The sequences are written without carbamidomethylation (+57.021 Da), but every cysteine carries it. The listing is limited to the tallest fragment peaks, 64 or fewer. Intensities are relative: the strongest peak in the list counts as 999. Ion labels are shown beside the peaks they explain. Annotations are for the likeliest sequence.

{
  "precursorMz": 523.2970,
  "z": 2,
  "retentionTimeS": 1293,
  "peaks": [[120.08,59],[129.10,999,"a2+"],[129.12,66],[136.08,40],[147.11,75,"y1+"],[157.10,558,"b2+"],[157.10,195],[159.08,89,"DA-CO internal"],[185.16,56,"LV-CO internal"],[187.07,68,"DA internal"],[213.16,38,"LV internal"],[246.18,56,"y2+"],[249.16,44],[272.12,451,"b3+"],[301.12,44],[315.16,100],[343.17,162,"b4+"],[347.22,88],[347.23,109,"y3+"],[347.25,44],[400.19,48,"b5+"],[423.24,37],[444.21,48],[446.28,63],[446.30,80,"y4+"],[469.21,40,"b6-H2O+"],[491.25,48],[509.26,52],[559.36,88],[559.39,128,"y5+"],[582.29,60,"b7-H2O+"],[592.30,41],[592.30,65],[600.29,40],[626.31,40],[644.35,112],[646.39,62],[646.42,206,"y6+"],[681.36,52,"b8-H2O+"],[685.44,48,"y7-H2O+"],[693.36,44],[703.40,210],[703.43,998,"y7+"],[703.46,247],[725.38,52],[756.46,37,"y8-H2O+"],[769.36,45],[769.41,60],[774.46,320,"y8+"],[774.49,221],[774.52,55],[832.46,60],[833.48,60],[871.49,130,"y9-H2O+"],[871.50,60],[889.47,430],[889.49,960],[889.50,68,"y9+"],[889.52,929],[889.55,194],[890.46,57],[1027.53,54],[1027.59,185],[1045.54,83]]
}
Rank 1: GVDAGSLVTVK
Reliability: secure
Molecular formula: C45H80N12O16
Mass error: -2.0 ppm
Explained intensity: 48%
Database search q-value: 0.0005

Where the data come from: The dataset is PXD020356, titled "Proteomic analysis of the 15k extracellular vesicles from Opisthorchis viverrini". The sample was obtained from Opisthorchis viverrini. Digestion protease: trypsin. Which instrument? TripleTOF 6600.